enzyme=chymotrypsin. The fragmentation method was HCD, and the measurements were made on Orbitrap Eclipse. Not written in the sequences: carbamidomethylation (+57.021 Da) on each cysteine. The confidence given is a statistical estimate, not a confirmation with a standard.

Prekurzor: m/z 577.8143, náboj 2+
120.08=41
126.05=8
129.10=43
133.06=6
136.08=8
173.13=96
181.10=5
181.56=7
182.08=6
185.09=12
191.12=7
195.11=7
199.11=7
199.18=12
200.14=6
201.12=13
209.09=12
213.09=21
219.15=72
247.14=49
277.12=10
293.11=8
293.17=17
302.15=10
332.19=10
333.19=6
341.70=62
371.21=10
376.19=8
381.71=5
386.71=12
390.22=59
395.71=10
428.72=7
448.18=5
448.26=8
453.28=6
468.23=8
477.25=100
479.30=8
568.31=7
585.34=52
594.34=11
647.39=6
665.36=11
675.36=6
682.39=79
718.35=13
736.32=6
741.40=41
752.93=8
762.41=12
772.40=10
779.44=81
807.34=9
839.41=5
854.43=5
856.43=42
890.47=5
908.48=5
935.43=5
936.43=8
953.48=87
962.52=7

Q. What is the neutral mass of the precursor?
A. That works out to 1153.614 Da: (m/z − 1.00728) × 2.

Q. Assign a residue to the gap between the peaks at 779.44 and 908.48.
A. The step is 129.04; glutamate (E) has residue mass 129.04 and matches it.

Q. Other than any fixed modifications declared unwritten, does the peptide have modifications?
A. No modifications to list.

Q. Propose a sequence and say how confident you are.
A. VFEPPPGVKAN [confident]

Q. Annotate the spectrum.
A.
120.08 Imm-F
133.06 y1+
195.11 int. PP
200.14 int. KA
219.15 a2+
247.14 b2+
277.12 int. FE
293.17 y6++
332.19 y3+
341.70 y7++
376.19 b3+
381.71 y8-NH3++
390.22 y8++
448.26 int. PPPGV
453.28 int. PGVKA
479.30 int. PPGVK
568.31 y6-NH3+
585.34 y6+
665.36 y7-NH3+
682.39 y7+
762.41 y8-NH3+
779.44 y8+
890.47 y9-H2O+
908.48 y9+

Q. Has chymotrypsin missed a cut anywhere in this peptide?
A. Missed cleavages: 1; C-terminal to F2.

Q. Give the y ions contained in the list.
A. y1, y3, y6, y7, y8 and y9.

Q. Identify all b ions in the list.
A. b2 and b3.

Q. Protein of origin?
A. Cytoplasmic dynein 1 heavy chain 1 (DYNC1H1, Q14204), residues 4146 to 4156.